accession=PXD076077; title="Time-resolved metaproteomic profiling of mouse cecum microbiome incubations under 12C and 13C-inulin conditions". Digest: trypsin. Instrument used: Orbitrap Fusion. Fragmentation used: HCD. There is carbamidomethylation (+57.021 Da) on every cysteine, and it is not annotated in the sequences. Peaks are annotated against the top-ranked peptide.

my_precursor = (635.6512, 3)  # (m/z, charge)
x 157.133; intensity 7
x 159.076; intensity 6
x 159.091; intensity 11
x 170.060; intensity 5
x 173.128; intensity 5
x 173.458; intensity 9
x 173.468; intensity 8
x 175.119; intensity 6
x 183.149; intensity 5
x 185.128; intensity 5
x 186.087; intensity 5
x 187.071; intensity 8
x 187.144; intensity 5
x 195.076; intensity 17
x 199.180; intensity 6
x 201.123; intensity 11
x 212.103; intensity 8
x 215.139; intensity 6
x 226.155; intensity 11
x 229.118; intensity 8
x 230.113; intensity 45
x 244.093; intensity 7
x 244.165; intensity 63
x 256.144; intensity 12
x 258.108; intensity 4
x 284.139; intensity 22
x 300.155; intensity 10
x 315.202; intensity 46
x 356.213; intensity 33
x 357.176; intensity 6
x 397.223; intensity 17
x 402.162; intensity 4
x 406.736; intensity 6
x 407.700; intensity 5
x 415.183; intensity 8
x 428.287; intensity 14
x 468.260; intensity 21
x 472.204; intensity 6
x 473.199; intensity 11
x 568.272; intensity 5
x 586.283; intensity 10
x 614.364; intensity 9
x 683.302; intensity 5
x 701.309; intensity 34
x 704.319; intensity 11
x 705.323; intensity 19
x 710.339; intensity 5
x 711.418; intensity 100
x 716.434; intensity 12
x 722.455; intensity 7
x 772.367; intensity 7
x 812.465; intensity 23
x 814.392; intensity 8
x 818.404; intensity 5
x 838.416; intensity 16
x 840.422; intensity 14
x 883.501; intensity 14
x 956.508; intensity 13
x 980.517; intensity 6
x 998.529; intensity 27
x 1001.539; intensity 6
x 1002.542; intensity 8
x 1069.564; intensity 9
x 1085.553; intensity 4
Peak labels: y2 +PK (244.165) | y3 +A (315.202) | y4 +I (428.287) | y5 +W (614.364) | y6 +P (711.418) | y6²⁺ (356.213) | y7 +T (812.465) | y7²⁺ (406.736) | y8 +A (883.501) | y16²⁺ (838.416) | b2 +TQ (230.113) | b4 +GD (402.162) | b5 +A (473.199) | b6 +I (586.283) | b7 +D (701.309) | b8 +L (814.392) | y2-H2O (226.155) | b2-H2O (212.103) | b6-H2O (568.272) | b7-H2O (683.302) | internal AI-CO (157.133) | internal DA-CO (159.076) | internal AI (185.128) | internal QG (186.087) | internal DA (187.071) | internal ID-CO (201.123) | internal ID (229.118) | internal GDA (244.093) | internal PW-CO (256.144) | internal PW (284.139) | internal DAI (300.155) | internal GDAI (357.176) | internal PWI (397.223) | internal DAID (415.183) | internal PWIA (468.260) | imm. W (159.091)
Peptide call: TQGDAIDLADATPWIAPK plus a sodium ion in place of a proton (+21.982 Da), site not determined
Chance of being right: 90%
Other possibilities: none
Measured neutral mass: 1903.932 Da